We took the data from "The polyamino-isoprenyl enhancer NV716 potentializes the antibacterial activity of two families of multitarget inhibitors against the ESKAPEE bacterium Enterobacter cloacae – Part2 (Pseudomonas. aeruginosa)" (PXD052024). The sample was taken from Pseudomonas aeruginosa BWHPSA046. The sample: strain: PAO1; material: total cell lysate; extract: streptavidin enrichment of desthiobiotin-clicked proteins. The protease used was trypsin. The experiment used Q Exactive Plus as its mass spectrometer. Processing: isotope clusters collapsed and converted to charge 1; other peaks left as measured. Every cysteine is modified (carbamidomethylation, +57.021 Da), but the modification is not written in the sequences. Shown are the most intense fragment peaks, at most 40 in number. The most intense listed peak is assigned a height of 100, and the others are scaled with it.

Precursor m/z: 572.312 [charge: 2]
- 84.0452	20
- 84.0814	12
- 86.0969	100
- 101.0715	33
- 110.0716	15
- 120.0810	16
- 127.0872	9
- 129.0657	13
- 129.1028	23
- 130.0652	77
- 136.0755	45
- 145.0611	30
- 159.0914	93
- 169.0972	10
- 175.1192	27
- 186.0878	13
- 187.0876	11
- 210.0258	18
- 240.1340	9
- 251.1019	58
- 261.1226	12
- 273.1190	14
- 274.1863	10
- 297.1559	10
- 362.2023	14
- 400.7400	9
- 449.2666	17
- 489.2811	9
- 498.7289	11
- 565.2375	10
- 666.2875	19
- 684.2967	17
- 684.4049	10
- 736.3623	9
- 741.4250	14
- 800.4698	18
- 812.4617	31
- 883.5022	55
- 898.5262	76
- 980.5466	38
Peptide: YPAAGLPAEVR [very strong, 99%]
Chemical formula: C52H82N14O15
Monoisotopic mass: 1142.6084 Da
Explained intensity: 37%
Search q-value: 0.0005
Protein: Probable chorismate pyruvate-lyase (ubiC, Q9HTK1)
Organism: Pseudomonas aeruginosa
Precursor neutral mass: 1142.609 Da
Stretches of unproven order: L6-E9
Fragment matches: [(84.0452, "immonium E-H2O"), (86.0969, "immonium L/I"), (136.0755, "immonium Y"), (175.1192, "y1"), (240.1340, "internal PAA"), (261.1226, "b2"), (274.1863, "y2"), (297.1559, "internal PAAG"), (684.4049, "y6"), (741.4250, "y7"), (812.4617, "y8"), (883.5022, "y9"), (980.5466, "y10")]